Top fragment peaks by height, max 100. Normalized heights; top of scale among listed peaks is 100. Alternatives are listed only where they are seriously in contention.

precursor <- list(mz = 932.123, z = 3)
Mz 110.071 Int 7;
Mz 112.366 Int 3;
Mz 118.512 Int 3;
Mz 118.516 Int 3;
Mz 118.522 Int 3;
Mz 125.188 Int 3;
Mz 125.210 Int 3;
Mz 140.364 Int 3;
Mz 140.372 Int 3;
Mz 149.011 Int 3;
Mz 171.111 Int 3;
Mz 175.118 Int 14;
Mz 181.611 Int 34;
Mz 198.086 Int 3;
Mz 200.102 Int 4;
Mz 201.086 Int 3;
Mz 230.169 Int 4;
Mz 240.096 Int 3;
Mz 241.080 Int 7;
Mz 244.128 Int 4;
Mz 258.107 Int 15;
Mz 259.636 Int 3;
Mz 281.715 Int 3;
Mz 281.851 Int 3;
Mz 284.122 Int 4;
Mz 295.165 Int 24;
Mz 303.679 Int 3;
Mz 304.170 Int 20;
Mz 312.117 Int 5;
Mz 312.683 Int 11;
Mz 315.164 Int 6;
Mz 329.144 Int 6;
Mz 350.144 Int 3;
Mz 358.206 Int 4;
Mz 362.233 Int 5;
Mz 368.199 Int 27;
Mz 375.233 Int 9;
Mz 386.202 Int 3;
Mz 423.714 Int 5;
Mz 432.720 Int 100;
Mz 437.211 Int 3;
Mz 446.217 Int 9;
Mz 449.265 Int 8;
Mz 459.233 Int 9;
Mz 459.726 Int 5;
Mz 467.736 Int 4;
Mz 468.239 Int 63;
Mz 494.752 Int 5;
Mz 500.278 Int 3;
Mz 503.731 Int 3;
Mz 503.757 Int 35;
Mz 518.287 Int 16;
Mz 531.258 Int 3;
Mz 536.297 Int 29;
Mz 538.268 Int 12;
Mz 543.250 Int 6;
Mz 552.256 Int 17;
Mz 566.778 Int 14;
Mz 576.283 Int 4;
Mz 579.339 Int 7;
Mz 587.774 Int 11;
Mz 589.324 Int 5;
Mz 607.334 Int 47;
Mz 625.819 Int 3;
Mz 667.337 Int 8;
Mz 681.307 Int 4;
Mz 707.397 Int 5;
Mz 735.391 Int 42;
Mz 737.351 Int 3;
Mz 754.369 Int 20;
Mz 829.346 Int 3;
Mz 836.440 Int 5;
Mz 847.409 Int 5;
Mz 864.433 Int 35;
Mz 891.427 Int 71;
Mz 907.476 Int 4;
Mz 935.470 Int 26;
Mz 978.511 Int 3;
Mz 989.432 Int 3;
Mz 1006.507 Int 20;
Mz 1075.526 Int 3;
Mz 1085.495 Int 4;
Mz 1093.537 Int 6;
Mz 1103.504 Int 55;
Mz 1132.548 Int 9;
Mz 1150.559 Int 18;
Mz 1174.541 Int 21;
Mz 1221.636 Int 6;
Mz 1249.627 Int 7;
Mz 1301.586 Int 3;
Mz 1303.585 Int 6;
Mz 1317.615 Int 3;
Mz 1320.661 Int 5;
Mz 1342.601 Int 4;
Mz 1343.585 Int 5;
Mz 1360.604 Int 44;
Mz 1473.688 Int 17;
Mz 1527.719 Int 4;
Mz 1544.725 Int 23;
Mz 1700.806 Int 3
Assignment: [TMTpro]-SSQAEEASGVALGEAPDHSYESLR
Estimated confidence: 0.55
Competing matches: [TMTpro]-SSAQEEASGVALGEAPDHSYESLR [0.20]
Marked peaks, taking the likeliest candidate:
ion	m/z
y7	891.427
y9	1103.504
b3	607.334
y12	1360.604
y14	1544.725
y10	1174.541
y6	754.369
y13	1473.688
y9 2+	552.256
internal GEA	258.107
y1	175.118
y10 2+	587.774
y7 2+	446.217
y3	375.233
y5	667.337
a3	579.339
imm. H	110.071
y9-H2O 2+	543.250
internal ASGV	315.164
internal QAE	329.144
y11	1303.585
b3-H2O	589.324
y12-NH3	1343.585
y3-NH3	358.206
y4-NH3 2+	244.128
y9-H2O	1085.495
y12-H2O	1342.601
internal APD	284.122
y7-H2O 2+	437.211
y13 2+	737.351
internal PDH	350.144
y8 2+	503.731
y16	1700.806
y8-NH3	989.432
internal GEA-H2O	240.096

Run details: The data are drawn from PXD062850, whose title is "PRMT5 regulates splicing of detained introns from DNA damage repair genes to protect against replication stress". Biological source: Homo sapiens. Sample details: material: Merkel cell carcinoma cells. Enzyme used for proteolysis: trypsin. Measured on Orbitrap Eclipse (HCD).